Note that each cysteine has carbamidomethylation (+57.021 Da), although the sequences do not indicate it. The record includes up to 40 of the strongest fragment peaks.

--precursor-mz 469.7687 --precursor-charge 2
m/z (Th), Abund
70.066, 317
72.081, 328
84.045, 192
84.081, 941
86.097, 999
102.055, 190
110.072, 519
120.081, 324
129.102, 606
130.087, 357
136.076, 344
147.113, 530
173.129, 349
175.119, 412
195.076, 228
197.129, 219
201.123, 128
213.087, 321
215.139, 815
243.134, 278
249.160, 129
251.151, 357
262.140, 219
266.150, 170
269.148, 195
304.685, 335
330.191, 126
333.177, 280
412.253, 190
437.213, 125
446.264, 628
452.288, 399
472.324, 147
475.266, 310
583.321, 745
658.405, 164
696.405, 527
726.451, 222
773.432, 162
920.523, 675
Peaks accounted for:
mz,ion
147.113,y1 +K
262.140,y2 +D
333.177,y3 +A
446.264,y4 +L
583.321,y5 +H
696.405,y6 +L
243.134,b2 +EL
129.102,y1-H2O
130.087,y1-NH3
475.266,b4-H2O
102.055,a1
215.139,a2
251.151,LH internal
437.213,HLAD internal
84.045,imm E-H2O
84.081,imm K-NH3
86.097,imm L/I
110.072,imm H
Best hit: ELLHLADK, firm
Modifications: none
Elemental formula: C42H71N11O13
Mass error: -0.5 ppm
Intensity explained: 59%
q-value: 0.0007
Source protein: Orotidine 5'-phosphate decarboxylase (BJF96_g406, A0A2J8CIQ9)
Order not shown by the fragments: E1-L2

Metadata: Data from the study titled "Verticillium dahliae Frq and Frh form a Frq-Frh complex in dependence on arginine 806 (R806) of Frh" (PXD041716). Sample: Verticillium dahliae JR2. The protease here was trypsin. Acquisition instrument: Q Exactive HF. Multiply charged fragments may be listed at their singly charged m/z, since the data were charge-deconvoluted.